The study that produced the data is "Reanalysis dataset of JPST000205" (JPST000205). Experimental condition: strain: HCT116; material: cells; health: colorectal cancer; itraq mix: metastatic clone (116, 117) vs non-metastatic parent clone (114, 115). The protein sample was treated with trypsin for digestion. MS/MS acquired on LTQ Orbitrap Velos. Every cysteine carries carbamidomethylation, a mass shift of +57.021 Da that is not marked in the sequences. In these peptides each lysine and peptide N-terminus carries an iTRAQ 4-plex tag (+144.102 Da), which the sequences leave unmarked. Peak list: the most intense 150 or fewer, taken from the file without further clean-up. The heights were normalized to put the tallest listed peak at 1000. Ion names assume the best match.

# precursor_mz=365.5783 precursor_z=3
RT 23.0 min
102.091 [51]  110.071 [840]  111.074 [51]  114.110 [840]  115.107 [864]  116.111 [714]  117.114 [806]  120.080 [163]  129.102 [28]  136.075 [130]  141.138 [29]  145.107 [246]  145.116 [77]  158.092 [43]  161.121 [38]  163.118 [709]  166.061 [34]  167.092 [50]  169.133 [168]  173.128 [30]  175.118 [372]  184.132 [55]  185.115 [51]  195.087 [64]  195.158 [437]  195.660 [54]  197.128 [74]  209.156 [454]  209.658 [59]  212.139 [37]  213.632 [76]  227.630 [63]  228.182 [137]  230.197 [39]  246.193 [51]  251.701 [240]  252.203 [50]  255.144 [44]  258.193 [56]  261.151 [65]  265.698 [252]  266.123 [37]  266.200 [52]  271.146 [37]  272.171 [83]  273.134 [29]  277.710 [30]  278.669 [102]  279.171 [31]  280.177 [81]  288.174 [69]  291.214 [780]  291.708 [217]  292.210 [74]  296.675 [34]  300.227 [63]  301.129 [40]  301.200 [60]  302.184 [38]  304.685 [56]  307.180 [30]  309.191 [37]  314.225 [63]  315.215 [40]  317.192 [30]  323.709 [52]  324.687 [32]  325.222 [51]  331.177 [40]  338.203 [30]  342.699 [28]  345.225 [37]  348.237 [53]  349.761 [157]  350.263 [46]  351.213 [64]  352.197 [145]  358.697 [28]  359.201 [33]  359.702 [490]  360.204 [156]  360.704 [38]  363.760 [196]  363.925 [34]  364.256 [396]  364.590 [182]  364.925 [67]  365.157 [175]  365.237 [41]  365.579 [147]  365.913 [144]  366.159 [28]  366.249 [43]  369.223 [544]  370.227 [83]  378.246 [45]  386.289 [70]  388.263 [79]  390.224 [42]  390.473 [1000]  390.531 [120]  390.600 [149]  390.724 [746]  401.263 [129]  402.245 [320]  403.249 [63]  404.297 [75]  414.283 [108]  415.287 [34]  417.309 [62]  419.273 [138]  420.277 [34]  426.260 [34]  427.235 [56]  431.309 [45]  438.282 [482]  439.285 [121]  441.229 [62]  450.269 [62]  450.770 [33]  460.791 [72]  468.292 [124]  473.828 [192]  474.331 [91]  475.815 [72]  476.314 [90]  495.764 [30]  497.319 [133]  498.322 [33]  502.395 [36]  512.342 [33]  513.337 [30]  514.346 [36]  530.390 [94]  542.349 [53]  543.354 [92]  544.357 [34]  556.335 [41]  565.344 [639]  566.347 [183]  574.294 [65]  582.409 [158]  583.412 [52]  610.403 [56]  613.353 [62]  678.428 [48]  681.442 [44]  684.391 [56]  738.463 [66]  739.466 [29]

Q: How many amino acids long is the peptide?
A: It has 7 residues.

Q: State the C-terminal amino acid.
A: R = arginine.

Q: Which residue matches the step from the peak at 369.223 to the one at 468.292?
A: Here the gap is 99.069, a match for valine (V) with its residue mass of 99.068.

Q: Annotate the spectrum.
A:
175.118: y1
272.171: y2
369.223: y3
185.115: y3++
468.292: y4
565.344: y5
678.428: y6
417.309: b1
209.156: b1++
530.390: b2
265.698: b2++
314.225: b3++
363.760: b4++
158.092: y1-NH3
255.144: y2-NH3
351.213: y3-H2O
352.197: y3-NH3
502.395: a2
365.579: parent+++
114.110: reporter
115.107: reporter
116.111: reporter
117.114: reporter
209.658: b1++ isotope
266.200: b2++ isotope
365.913: parent+++ isotope
366.249: parent+++ 2nd isotope
370.227: y3 isotope
566.347: y5 isotope

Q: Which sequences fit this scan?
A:
* KIPVPPR (prob. 99%)

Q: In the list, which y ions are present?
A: y1, y2, y3, y4, y5 and y6.

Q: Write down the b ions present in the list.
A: b1, b2, b3 and b4.

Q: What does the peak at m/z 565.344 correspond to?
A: The ion y5 accounts for m/z 565.344: the last 5 residues (PVPPR), charge 1+.

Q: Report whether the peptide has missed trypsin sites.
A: 1 in total, after K1.